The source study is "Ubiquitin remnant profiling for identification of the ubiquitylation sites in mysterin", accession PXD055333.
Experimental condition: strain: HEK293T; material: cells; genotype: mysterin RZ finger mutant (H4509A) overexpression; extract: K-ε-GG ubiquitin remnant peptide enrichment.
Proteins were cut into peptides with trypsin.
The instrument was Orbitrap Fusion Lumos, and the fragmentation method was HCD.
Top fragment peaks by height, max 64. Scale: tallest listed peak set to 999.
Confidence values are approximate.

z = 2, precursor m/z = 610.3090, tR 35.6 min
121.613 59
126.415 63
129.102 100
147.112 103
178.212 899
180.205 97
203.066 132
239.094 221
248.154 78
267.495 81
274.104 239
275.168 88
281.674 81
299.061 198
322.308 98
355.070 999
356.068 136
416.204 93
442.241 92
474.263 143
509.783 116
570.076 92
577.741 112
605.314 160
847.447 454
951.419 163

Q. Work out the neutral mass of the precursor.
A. Computed: 1218.603 Da. Method: (m/z − 1.00728) × 2.

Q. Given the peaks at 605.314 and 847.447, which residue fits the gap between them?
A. The gap equals 242.133 and corresponds to lysine (K) with a diglycine remnant of ubiquitin, which has a residue mass of 242.138.

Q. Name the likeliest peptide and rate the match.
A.
- SDAVK(+114.04)QAMQK (very strong, 99%)

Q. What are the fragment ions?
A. 847.447: y6, 274.104: b3, 605.314: y5, 203.066: b2, 147.112: y1, 129.102: y1-H2O, 442.241: int K(+114.04)QA, 275.168: y2

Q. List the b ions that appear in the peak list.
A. b2 and b3.

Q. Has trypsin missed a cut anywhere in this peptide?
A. No, none.

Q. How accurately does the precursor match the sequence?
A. The mass error is +0.6 ppm, as the calculated m/z is 610.3086.